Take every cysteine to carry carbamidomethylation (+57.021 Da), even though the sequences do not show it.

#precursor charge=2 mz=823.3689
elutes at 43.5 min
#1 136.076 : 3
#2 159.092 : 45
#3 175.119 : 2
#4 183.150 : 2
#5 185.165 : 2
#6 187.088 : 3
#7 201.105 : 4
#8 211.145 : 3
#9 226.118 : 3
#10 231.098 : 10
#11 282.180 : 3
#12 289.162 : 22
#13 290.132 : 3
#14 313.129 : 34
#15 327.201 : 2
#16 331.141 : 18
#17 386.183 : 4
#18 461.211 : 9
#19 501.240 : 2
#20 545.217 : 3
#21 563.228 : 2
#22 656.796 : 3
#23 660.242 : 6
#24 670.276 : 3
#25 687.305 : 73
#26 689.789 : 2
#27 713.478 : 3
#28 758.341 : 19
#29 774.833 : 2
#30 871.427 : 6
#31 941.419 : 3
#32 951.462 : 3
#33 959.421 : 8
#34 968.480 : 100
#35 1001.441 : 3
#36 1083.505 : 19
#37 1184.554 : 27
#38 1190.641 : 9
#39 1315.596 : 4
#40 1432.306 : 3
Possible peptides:
- GSWMTDPLAPEGDNR (very strong, 99%)
Mods: none
Monoisotopic mass: 1644.7202 Da
Mass error: +1.8 ppm
Cleavages seen: 10 of 14
Organism: Homo sapiens
Order not shown by the fragments: G1-W3, P10-E11, G12-D13
Fragment matches: 159.09 [imm W] | 175.12 [y1] | 183.15 [int PL-CO] | 211.15 [int PL] | 282.18 [int PLA] | 289.16 [y2] | 313.13 [b3-H2O] | 331.14 [b3] | 461.21 [y4] | 545.22 [b5-H2O] | 563.23 [b5] | 660.24 [b6-H2O] | 670.28 [y6-NH3] | 687.31 [y6] | 758.34 [y7] | 871.43 [y8] | 941.42 [b9-H2O] | 951.46 [y9-NH3] | 959.42 [b9] | 968.48 [y9] | 1083.51 [y10] | 1184.55 [y11] | 1315.60 [y12]

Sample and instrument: The biological material was derived from Homo sapiens. Ions fragmented via HCD.